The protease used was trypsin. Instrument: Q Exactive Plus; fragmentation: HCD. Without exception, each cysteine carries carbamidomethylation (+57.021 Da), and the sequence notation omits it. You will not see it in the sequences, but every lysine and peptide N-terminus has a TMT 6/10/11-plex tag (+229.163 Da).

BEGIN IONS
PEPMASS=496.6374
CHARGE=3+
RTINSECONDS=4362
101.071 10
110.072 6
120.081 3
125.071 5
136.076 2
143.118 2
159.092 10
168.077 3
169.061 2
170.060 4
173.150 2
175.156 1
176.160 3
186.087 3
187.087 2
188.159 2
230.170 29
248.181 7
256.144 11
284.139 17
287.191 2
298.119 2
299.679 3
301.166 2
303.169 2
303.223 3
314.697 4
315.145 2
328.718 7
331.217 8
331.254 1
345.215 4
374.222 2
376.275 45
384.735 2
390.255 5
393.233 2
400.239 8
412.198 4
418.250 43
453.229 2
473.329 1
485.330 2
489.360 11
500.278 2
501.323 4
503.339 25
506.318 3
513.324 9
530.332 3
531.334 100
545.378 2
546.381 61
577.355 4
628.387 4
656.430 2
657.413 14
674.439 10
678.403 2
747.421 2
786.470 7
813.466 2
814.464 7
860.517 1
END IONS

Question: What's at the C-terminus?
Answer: K, lysine.

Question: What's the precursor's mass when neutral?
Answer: It comes to 1486.890 Da, via (m/z − 1.00728) × 3.

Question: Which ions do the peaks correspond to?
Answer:
376.275 y(1)+ +K
489.360 y(2)+ +L
546.381 y(3)+ +G
674.439 y(4)+ +Q
860.517 y(5)+ +W
331.217 b(1)+ +T
418.250 b(2)+ +S
531.334 b(3)+ +L
628.387 b(4)+ +P
814.464 b(5)+ +W
656.430 y(4)-H2O+
657.413 y(4)-NH3+
400.239 b(2)-H2O+
513.324 b(3)-H2O+
303.223 a(1)+
390.255 a(2)+
503.339 a(3)+
786.470 a(5)+
186.087 int QG
256.144 int PW-CO
284.139 int PW
315.145 int WQ
412.198 int PWQ
101.071 imm Q
159.092 imm W
230.170 intact tag

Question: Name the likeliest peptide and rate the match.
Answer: TSLPWQGLK (confidence 99%)

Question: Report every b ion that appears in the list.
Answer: b1, b2, b3, b4 and b5.

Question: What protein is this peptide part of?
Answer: Casein kinase I isoform alpha (Csnk1a1, Q8BK63), residues 217 to 225.

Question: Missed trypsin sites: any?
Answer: Count: 0.